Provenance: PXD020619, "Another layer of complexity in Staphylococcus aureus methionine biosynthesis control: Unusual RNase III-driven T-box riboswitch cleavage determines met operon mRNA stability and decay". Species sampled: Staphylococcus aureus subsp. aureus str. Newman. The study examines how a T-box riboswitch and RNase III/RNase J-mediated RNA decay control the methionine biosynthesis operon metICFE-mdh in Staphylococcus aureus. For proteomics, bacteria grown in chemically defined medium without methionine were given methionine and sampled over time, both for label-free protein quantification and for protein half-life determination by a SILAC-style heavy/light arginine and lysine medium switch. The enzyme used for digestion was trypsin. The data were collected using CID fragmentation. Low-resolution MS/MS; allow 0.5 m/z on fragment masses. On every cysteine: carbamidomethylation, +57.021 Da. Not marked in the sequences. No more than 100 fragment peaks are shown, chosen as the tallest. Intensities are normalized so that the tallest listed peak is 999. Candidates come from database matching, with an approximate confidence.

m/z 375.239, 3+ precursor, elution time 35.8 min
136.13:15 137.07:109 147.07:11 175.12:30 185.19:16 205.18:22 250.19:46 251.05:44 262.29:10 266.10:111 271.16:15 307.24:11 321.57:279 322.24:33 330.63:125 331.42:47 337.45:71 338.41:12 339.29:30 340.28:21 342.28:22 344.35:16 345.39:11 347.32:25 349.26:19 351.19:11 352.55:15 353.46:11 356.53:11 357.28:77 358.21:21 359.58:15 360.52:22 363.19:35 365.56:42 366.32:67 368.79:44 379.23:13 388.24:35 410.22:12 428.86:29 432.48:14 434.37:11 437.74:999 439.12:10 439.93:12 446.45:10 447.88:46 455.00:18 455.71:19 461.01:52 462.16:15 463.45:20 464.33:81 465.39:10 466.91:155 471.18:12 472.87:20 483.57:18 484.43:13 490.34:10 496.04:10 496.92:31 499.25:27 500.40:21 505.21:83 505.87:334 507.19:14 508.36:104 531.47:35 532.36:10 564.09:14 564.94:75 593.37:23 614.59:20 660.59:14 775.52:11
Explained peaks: b2 = 250.19, y4²⁺ = 266.10, y5²⁺ = 330.63, y6²⁺ = 388.24, y7²⁺ = 437.74, b4 = 464.33, b4 M+1 = 465.39, y8²⁺ = 505.87, y4 = 531.47, y4 M+1 = 532.36, b5 = 593.37
Interpretation: IK(+8.01)VDEPLK(+8.01)R(+10.01) (confidence 0.99)
Chemical formula: C31[13C]18H88N6[15N]8O14
Share of listed intensity explained: 45%
Protein: UDP-N-acetylenolpyruvoylglucosamine reductase (murB, A6QF47)
Location: 19-27
Protein's organism: Staphylococcus aureus